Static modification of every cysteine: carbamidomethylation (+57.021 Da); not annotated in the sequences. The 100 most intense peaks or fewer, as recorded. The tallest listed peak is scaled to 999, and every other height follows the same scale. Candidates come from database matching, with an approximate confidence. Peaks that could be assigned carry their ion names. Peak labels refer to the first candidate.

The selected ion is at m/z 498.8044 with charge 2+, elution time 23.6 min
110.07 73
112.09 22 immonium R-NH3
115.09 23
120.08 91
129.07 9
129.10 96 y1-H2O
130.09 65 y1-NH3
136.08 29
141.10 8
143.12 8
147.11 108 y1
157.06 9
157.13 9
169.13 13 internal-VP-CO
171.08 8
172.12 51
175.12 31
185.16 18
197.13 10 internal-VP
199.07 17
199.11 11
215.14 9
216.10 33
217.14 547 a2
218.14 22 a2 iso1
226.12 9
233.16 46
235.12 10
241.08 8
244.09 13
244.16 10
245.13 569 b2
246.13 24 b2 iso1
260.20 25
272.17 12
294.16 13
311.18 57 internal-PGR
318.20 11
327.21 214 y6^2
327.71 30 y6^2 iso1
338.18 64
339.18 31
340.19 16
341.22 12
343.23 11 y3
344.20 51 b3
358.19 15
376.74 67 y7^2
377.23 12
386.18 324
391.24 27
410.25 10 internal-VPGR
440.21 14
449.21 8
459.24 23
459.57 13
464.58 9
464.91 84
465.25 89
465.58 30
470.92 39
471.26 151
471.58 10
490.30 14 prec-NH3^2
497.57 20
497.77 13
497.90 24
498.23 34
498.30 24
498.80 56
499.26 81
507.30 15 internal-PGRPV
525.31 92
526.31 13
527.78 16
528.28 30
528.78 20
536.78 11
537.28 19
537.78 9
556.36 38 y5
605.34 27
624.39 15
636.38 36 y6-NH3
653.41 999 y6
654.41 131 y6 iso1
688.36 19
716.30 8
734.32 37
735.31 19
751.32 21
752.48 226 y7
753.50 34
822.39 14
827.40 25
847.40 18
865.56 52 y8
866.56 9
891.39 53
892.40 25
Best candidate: MLVPGRPVK
Match probability: 99%
Could also be: -
PTMs: none | Formula: C45H81N13O10S | Calculated mass: 995.5950 Da | Precursor error: -0.8 ppm | Share of listed intensity explained: 59% | Bonds covered: 6 of 8 | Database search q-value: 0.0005 | Measured neutral mass: 995.594 Da

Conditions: The study's record names Homo sapiens and Mus musculus. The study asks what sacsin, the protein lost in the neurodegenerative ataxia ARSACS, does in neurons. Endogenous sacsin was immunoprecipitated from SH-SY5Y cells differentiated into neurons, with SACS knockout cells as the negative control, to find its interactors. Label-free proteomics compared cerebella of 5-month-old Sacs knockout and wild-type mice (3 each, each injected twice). Sample details: strain: C57BL/6; material: cerebellum; genotype: wild type; extract: whole tissue lysate (8 M urea); method: Orbitrap Exploris 480. The proteins underwent trypsin digestion. For these spectra the fragmentation method was HCD.